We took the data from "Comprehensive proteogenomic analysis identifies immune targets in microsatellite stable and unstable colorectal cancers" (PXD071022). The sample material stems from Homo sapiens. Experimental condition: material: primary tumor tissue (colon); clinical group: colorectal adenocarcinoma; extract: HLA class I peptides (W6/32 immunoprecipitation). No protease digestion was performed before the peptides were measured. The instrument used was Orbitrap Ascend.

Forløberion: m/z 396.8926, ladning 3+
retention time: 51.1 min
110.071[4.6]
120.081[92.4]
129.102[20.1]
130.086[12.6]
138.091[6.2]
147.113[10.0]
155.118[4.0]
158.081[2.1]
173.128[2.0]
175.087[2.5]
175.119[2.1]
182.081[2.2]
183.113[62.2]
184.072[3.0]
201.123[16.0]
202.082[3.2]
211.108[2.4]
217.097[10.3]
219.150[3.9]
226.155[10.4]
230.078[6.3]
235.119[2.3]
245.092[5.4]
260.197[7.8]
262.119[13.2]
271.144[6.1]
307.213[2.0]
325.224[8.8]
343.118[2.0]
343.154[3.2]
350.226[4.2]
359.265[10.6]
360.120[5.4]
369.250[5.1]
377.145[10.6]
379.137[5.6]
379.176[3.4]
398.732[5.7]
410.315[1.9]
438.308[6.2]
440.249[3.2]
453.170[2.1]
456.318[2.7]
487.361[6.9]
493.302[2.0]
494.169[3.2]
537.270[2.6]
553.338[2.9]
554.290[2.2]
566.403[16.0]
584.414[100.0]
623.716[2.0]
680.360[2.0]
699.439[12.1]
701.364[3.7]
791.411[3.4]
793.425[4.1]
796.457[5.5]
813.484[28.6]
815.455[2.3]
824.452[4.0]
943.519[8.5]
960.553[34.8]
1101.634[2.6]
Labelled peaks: {"120.081": "imm F", "129.102": "y1-H2O", "130.086": "y1-NH3", "147.113": "y1", "201.123": "a2", "202.082": "int. ND-CO", "211.108": "b2-H2O", "226.155": "int. PK", "230.078": "int. ND", "260.197": "y2", "262.119": "int. FN", "325.224": "int. PKV", "350.226": "y6++", "359.265": "y3", "377.145": "int. FND", "398.732": "y7-NH3++", "438.308": "int. PKVL", "440.249": "int. DPKV", "487.361": "y4", "584.414": "y5", "699.439": "y6", "796.457": "y7-NH3", "813.484": "y7", "943.519": "y8-NH3", "960.553": "y8"}
Best match: EVFNDPKVLK, probability 99%
Modified residues: none
Theoretical neutral mass: 1187.6550 Da
Error: +0.8 ppm
Cleavages seen: 8 of 9
Protein's organism: Homo sapiens
Residues whose order the peaks leave open: E1-V2